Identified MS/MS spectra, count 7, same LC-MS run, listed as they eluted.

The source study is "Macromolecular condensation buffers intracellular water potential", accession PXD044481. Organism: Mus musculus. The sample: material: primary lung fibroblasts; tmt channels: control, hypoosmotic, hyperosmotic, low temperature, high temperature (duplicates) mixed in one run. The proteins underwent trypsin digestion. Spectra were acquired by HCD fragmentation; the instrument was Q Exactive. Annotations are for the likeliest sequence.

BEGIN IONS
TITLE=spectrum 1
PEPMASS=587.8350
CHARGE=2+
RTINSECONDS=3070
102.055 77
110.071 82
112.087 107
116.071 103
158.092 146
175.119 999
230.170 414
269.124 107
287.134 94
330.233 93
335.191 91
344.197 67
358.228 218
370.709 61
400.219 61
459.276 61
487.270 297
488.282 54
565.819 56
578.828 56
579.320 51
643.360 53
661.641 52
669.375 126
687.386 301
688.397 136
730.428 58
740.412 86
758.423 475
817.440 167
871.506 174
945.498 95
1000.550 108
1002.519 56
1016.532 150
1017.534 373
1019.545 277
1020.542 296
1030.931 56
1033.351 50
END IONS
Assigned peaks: 102.055 = E immonium | 112.087 = R-NH3 immonium | 158.092 = y1-NH3 | 175.119 = y1 | 230.170 = tag ion | 287.134 = y2-NH3 | 330.233 = a1 | 358.228 = b1 | 400.219 = y3-NH3 | 459.276 = a2 | 487.270 = b2 | 488.282 = y4 | 578.828 = precursor-H2O 2+ | 579.320 = precursor-NH3 2+ | 669.375 = b4-H2O | 687.386 = b4 | 688.397 = y6 | 730.428 = a5 | 740.412 = b5-H2O | 758.423 = b5 | 817.440 = y7 | 871.506 = b6 | 1000.550 = b7
Top candidate: (+229.16)-QEVTALER - 0.99
Explained intensity: 68%
Backbone bonds with an ion: 6 of 7
Residues the ladder does not order: V3-T4

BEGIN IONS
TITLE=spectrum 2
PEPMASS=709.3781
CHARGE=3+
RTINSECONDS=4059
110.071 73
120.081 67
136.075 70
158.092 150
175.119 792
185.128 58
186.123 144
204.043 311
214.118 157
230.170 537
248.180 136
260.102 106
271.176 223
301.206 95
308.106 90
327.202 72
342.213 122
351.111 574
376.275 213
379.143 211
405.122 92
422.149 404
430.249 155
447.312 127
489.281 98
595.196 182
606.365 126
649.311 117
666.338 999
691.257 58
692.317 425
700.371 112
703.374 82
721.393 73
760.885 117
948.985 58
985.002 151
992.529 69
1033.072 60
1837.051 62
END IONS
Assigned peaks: 230.170 = tag ion | 301.206 = b1 | 376.275 = y1 | 430.249 = b2 | 606.365 = y3 | 703.374 = b8 2+ | 721.393 = y4 | 760.885 = b9 2+
Top candidate: (+229.16)-AEC(+57.02)ETLK(+229.16)DDTEK(+229.16) - 0.90
Explained intensity: 18%
Backbone bonds with an ion: 5 of 11
Residues the ladder does not order: C3-D8, T10-E11

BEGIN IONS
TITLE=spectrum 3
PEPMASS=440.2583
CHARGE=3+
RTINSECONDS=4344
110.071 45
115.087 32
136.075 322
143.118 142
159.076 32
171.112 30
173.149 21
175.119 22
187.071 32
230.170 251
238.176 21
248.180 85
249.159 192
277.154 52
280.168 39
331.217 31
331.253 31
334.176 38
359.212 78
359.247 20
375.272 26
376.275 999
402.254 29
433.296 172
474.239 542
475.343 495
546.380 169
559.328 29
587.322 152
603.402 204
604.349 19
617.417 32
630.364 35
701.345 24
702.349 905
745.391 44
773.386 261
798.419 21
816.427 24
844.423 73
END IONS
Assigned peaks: 143.118 = int AV-CO | 159.076 = int DA-CO | 171.112 = int AV | 187.071 = int DA | 230.170 = tag ion | 238.176 = y2 2+ | 331.217 = a1 | 359.212 = b1 | 359.247 = y1-NH3 | 376.275 = y1 | 474.239 = b2 | 475.343 = y2 | 546.380 = y3 | 559.328 = a3 | 587.322 = b3 | 617.417 = y4 | 702.349 = b4 | 745.391 = a5 | 773.386 = b5 | 816.427 = a6 | 844.423 = b6
Top candidate: (+229.16)-EDIDAAVK(+229.16) - 0.99
Explained intensity: 76%
Backbone bonds with an ion: 7 of 7
Residues the ladder does not order: none

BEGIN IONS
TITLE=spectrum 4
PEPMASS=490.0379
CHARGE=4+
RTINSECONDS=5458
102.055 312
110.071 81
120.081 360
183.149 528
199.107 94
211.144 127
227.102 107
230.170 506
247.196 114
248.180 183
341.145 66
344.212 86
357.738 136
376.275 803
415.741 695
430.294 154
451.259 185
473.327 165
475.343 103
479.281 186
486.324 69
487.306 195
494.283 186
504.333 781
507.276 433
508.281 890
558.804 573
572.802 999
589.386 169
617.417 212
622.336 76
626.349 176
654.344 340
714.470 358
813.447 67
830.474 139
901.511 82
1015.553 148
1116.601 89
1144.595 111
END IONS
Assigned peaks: 102.055 = E immonium | 183.149 = int PI-CO | 211.144 = int PI | 230.170 = tag ion | 357.738 = y4 2+ | 376.275 = y1 | 415.741 = b5 2+ | 451.259 = b6 2+ | 486.324 = y2-H2O | 487.306 = y2-NH3 | 504.333 = y2 | 508.281 = b7 2+ | 572.802 = b8 2+ | 617.417 = y3 | 622.336 = b9 2+ | 714.470 = y4 | 813.447 = b5-NH3 | 830.474 = b5 | 901.511 = b6 | 1015.553 = b7 | 1116.601 = a8 | 1144.595 = b8
Top candidate: (+229.16)-RVMVDANEVPIQK(+229.16) - 0.99
Explained intensity: 68%
Backbone bonds with an ion: 8 of 12
Residues the ladder does not order: R1-D5

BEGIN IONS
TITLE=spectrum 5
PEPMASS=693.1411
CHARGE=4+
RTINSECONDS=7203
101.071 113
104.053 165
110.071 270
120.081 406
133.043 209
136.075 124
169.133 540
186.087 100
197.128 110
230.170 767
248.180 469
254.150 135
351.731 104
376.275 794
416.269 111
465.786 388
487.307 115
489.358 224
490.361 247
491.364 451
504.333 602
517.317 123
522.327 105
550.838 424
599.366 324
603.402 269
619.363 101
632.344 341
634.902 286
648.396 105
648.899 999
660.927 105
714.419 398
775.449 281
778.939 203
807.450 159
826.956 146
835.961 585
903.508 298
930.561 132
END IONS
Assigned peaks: 101.071 = Q immonium | 104.053 = M immonium | 169.133 = int PV-CO | 186.087 = int GAG | 197.128 = int PV | 230.170 = tag ion | 254.150 = int GPV | 351.731 = b2 2+ | 376.275 = y1 | 465.786 = b4 2+ | 487.307 = y2-NH3 | 504.333 = y2 | 522.327 = b5 2+ | 550.838 = b6 2+ | 599.366 = b7 2+ | 603.402 = y3 | 648.899 = b8 2+ | 714.419 = b9 2+ | 775.449 = y5 | 778.939 = b10 2+ | 807.450 = b11 2+ | 826.956 = b12-H2O 2+ | 835.961 = b12 2+ | 903.508 = y7 | 930.561 = b4
Top candidate: (+229.16)-K(+229.16)DIDLGPVMEGGPVGAGDVQK(+229.16) - 0.99
Explained intensity: 70%
Backbone bonds with an ion: 15 of 20
Residues the ladder does not order: K1-D2, I3-D4, P13-V14, G15-A16, G17-D18

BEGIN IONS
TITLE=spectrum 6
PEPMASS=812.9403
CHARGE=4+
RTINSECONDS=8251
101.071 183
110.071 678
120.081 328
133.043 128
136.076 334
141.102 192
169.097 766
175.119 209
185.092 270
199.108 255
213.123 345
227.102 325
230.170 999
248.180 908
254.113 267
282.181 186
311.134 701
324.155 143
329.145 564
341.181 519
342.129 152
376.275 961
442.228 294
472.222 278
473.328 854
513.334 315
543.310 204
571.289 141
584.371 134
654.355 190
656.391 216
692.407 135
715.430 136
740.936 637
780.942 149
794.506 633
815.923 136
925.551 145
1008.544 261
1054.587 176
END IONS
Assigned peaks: 110.071 = H immonium | 120.081 = F immonium | 141.102 = int PA-CO | 169.097 = int PA | 185.092 = b2 | 199.108 = int PE-CO | 227.102 = int PE | 230.170 = tag ion | 254.113 = b3-H2O | 282.181 = int LPA | 311.134 = b4-H2O | 329.145 = b4 | 342.129 = int PED | 376.275 = y1 | 442.228 = b5 | 473.328 = y2 | 692.407 = y8 2+ | 740.936 = y9 2+
Top candidate: (+42.01)-AASGITSLPALPEDGGAAFPPGHFK(+229.16)DPK(+229.16) - 0.90
Explained intensity: 59%
Backbone bonds with an ion: 7 of 27
Residues the ladder does not order: A1-A2, S3-G4, T6-F19, P21-D26

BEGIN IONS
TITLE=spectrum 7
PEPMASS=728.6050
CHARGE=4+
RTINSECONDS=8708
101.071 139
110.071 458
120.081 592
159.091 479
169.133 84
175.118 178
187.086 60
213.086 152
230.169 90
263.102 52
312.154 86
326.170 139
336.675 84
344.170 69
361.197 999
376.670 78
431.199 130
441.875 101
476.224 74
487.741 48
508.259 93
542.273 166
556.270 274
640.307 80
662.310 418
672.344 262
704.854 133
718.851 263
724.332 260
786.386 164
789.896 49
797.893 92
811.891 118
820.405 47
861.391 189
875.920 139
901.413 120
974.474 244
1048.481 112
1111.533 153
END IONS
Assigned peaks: 101.071 = Q immonium | 110.071 = H immonium | 120.081 = F immonium | 159.091 = W immonium | 175.118 = y1 | 213.086 = int PD | 230.169 = tag ion | 263.102 = int FD | 312.154 = int PVD | 326.170 = int PDL | 336.675 = y5 2+ | 344.170 = y2-NH3 | 361.197 = y2 | 431.199 = b5 2+ | 441.875 = b9 3+ | 476.224 = y3 | 487.741 = b6 2+ | 508.259 = b2 | 556.270 = b7 2+ | 640.307 = int PDLWQ | 662.310 = b9 2+ | 672.344 = y5 | 718.851 = b10 2+ | 724.332 = b4 | 786.386 = y6 | 811.891 = b11 2+ | 861.391 = b5 | 875.920 = b12 2+ | 901.413 = y7 | 974.474 = b6 | 1048.481 = y8 | 1111.533 = b7
Top candidate: (+229.16)-YDTDHLHPDLWQIFDNPVDWR - 0.99
Explained intensity: 91%
Backbone bonds with an ion: 16 of 20
Residues the ladder does not order: Y1-D2, T3-D4, P8-D9, P17-V18